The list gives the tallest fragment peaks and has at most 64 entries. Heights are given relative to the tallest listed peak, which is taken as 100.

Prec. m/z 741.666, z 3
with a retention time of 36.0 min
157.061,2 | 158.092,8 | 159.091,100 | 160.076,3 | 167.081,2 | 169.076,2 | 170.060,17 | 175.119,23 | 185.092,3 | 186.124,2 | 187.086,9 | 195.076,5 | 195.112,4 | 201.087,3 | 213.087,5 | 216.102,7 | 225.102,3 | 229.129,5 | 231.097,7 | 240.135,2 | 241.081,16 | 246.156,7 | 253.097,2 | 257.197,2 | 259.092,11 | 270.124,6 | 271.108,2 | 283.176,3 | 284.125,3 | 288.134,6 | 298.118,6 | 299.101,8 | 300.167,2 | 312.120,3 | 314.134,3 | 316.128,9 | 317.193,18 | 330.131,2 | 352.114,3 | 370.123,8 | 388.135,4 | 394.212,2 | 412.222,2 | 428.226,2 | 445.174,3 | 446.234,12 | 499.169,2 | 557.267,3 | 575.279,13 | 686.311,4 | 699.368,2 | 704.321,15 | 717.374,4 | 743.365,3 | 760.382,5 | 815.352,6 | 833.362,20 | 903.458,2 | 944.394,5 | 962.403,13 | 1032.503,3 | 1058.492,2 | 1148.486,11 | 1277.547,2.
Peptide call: unassigned

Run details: The digest was prepared with trypsin. MS/MS fragmentation: HCD.